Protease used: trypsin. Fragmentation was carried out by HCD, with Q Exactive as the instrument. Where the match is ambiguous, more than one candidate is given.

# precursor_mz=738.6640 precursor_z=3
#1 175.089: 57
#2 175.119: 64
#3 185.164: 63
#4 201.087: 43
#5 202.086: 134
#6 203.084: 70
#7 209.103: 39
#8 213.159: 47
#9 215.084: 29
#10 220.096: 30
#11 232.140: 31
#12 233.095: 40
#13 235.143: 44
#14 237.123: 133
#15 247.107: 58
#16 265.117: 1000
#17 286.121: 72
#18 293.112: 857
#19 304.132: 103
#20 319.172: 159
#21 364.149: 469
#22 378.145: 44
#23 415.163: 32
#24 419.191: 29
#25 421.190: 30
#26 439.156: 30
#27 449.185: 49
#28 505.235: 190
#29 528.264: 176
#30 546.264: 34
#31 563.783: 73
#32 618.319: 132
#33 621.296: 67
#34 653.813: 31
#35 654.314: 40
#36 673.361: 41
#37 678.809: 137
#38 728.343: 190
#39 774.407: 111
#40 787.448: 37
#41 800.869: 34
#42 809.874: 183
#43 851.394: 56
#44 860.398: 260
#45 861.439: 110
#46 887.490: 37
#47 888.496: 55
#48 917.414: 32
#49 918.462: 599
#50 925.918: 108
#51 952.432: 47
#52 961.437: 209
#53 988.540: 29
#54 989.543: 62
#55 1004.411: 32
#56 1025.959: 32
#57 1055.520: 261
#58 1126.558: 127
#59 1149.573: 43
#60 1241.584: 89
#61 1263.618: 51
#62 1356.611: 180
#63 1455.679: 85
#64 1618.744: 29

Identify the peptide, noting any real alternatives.
1. YEAMTYVDDAHGSGVLGESGR (almost certain, 99%)

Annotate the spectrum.
175.089 = AM-28 internal, 175.119 = y1, 185.164 = VL-28 internal, 201.087 = EA internal, 203.084 = AM internal, 209.103 = AH internal, 213.159 = VL internal, 215.084 = MT-18 internal, 232.140 = y2, 233.095 = MT internal, 265.117 = a2, 286.121 = AMT-18 internal, 293.112 = b2, 304.132 = AMT internal, 319.172 = y3, 364.149 = b3, 439.156 = DDAH internal, 505.235 = y5, 528.264 = y11^2, 563.783 = y12^2, 618.319 = y6, 621.296 = y13^2, 678.809 = y14^2, 728.343 = y15^2, 774.407 = y8, 800.869 = y16-18^2, 809.874 = y16^2, 851.394 = y17-18^2, 860.398 = y17^2, 861.439 = y9, 917.414 = y18-17^2, 918.462 = y10, 925.918 = y18^2, 952.432 = y19-18^2, 961.437 = y19^2, 1025.959 = y20^2, 1055.520 = y11, 1126.558 = y12, 1241.584 = y13, 1356.611 = y14, 1455.679 = y15, 1618.744 = y16

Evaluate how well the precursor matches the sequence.
Against the calculated m/z of 738.6638, the error is +0.3 ppm.

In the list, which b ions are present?
b2 and b3.